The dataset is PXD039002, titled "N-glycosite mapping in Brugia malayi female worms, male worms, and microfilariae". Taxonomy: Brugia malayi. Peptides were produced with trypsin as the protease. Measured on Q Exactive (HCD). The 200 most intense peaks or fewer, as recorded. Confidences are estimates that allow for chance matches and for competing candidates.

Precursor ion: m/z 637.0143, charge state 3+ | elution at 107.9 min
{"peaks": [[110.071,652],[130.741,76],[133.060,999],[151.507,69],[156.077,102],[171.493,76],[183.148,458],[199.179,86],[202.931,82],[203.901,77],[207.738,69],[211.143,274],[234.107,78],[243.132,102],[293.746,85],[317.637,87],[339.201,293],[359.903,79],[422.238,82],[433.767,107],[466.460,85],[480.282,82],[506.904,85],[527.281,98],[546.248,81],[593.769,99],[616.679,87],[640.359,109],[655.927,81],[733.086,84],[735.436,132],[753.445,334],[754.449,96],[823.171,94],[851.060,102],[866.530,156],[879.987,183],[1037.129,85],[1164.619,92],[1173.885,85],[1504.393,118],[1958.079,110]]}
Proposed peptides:
1) LPIGATSILIEELHSTTN [90%]
Molecular formula: C84H141N21O29; Matched intensity: 62%; Bond coverage: 6 of 17; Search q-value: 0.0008; Measured neutral mass: 1908.021 Da; Peptide ends: one end was not made by the enzyme; Order not shown by the fragments: L1-P2, I3-S7, I10-T16
Matched peaks: 133.060 [y1], 234.107 [y2], 211.143 [b2], 640.359 [b7], 753.445 [b8], 866.530 [b9], 735.436 [b8-H2O], 879.987 [b17-H2O^2+], 183.148 [a2], 243.132 [internal IE], 339.201 [internal PIGA], 527.281 [internal PIGATS], 110.071 [imm(H)], 754.449 [b8 iso1]